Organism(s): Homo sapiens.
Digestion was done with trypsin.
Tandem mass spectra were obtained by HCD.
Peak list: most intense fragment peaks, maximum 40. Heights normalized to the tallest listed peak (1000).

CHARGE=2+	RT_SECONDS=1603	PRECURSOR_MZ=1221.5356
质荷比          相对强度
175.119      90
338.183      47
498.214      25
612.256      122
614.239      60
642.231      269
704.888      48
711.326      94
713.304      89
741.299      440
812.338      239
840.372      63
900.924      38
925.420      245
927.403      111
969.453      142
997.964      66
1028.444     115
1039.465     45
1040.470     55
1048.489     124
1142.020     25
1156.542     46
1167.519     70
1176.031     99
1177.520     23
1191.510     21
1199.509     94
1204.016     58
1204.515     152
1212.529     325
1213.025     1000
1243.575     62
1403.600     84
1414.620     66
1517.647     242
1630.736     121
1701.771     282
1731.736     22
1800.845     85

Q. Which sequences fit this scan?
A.
1) C(+57.02)GETGHVAINC(+57.02)SKTSEVNC(+57.02)YR (99%)

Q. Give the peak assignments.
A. 175.12 is y1 | 338.18 is y2 | 498.21 is y3 | 612.26 is y4 | 711.33 is y5 | 840.37 is y6 | 927.40 is y7 | 1028.44 is y8 | 1156.54 is y9 | 1243.58 is y10 | 1403.60 is y11 | 1517.65 is y12 | 1630.74 is y13 | 1701.77 is y14 | 1800.85 is y15 | 900.92 is y15(2+) | 969.45 is y16(2+) | 997.96 is y17(2+) | 1048.49 is y18(2+) | 642.23 is b6 | 741.30 is b7 | 812.34 is b8 | 925.42 is b9 | 1039.47 is b10 | 1414.62 is b13 | 1731.74 is b16 | 614.24 is a6 | 713.30 is a7 | 1212.53 is p-18(2+) | 1213.03 is p-17(2+) | 1040.47 is b10 isotope

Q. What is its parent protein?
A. CCHC-type zinc finger nucleic acid binding protein (CNBP, P62633), residues 140 to 160.